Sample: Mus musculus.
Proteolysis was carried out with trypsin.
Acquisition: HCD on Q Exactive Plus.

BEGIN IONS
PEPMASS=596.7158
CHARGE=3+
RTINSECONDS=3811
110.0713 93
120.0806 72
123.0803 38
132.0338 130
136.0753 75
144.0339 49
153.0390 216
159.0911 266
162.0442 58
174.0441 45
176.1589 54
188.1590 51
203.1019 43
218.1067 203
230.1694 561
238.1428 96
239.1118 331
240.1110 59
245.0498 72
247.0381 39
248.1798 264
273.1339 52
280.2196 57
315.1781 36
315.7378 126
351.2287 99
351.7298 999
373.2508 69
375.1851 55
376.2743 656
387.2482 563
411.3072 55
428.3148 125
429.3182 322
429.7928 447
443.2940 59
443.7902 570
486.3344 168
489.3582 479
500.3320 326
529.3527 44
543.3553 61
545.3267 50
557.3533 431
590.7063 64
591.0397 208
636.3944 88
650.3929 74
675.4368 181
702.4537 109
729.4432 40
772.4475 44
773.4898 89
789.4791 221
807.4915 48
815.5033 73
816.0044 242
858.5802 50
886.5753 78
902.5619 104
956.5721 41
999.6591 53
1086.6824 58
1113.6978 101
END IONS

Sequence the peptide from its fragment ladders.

The neutral mass is 1787.126 Da for the 3+ precursor at m/z 596.7158.

y series (read from the C-terminus; start 19.018, water plus a proton):
y1 376.2743: +357.2565 = K(+229.16)
y2 489.3582: +113.0839 = L/I
y3 675.4368: +186.0786 = W
y4 789.4791: +114.0423 = N
y5 902.5619: +113.0828 = L/I
y7 1086.6824: +184.1205 = a gap, perhaps A + L/I
The gap from the last y ion to the whole peptide (MH+) is 701.45, which corresponds to a gap, perhaps D + K(+229.16), after taking off the terminal +229.16

Reading the b ions from the N-terminus, with a proton (1.007) as the start:
b2 702.4537: +701.4464 = a gap, perhaps D + K(+229.16), after taking off the terminal +229.16
b3 773.4898: +71.0361 = A
b4 886.5753: +113.0855 = L/I
b5 999.6591: +113.0838 = L/I
b6 1113.6978: +114.0387 = N
Interval from the last b ion to the full peptide (MH+ less H2O): 656.42 = an open gap

From these steps alone: <701.4464>ALLNWLK[TMT6plex]. L = Leu or Ile.

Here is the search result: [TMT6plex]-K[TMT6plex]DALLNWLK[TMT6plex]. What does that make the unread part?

Gap 701.4464 -> [TMT6plex]-K[TMT6plex]D (701.448)
Calculated mass 1787.128 Da; observed 1787.126 Da.

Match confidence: 99%
Explained peaks: 351.7298 -> b(2) 2+ | 376.2743 -> y(1) | 443.7902 -> b(4) 2+ | 387.2482 -> b(3) 2+ | 230.1694 -> whole tag | 489.3582 -> y(2) | 557.3533 -> b(6) 2+ | 500.3320 -> b(5) 2+ | 159.0911 -> imm(W) | 789.4791 -> y(4) | 591.0397 -> p-NH3 3+ | 675.4368 -> y(3) | 702.4537 -> b(2) | 902.5619 -> y(5) | 1113.6978 -> b(6) | 773.4898 -> b(3) | 886.5753 -> b(4) | 650.3929 -> b(7) 2+ | 590.7063 -> p-H2O 3+ | 1086.6824 -> y(7) | 999.6591 -> b(5) | 858.5802 -> a(4) | 772.4475 -> y(4)-NH3